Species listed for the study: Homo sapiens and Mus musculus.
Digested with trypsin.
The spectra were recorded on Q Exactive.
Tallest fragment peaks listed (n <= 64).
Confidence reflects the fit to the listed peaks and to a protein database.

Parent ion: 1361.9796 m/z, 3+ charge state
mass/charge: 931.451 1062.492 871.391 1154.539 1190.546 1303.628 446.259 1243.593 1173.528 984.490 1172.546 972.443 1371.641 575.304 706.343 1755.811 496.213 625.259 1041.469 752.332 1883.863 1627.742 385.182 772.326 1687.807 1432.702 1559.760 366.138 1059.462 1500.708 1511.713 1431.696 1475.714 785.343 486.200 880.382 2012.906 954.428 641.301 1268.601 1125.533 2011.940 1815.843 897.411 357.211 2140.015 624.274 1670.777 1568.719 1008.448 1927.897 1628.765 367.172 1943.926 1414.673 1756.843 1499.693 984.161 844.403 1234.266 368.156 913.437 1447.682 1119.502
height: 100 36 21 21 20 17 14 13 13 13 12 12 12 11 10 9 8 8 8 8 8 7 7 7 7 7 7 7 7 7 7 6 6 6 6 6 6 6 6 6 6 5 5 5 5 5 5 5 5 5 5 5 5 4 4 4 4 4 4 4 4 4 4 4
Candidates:
1. TQHEEFVTSLAQQQQQQQ[+0.9840]QQQQQLQMPQMEAEVK [35%]
2. TQHEEFVTSLAQQQQQQQQQQQQLQMPQMEAEVK via the M+1 peak [25%]
3. TQHEEFVTSLAQQQQQQ[+0.9840]QQQQQQLQMPQMEAEVK [15%]
4. TQHEEFVTSLAQQQQQQQQ[+0.9840]QQQQLQMPQMEAEVK [10%]
Protein match: Calcium homeostasis endoplasmic reticulum protein (CHERP, Q8IWX8)
Residues: 319-352
Species: Homo sapiens
Neutral mass: 4082.917 Da
Explained peaks under the best match: 446.259 = y4, 575.304 = y5, 706.343 = y6, 931.451 = y8, 1062.492 = y9, 1190.546 = y10, 1303.628 = y11, 1431.696 = y12, 1559.760 = y13, 1687.807 = y14, 844.403 = y14++, 1815.843 = y15, 1943.926 = y16, 1927.897 = y32++, 367.172 = b3, 496.213 = b4, 625.259 = b5, 772.326 = b6, 871.391 = b7, 972.443 = b8, 1059.462 = b9, 1172.546 = b10, 1243.593 = b11, 1371.641 = b12, 1499.693 = b13, 1627.742 = b14, 1755.811 = b15, 1883.863 = b16, 2011.940 = b17, 1447.682 = b24++, 1511.713 = b25++, 357.211 = y3-H2O, 913.437 = y8-H2O, 1173.528 = y10-NH3, 1414.673 = y12-NH3, 1670.777 = y14-NH3, 954.428 = b8-H2O, 1041.469 = b9-H2O, 1154.539 = b10-H2O, 1568.719 = b26-NH3++, 385.182 = int QQQ, 486.200 = int PQME, 1432.702 = y12 iso1, 1500.708 = b13 iso1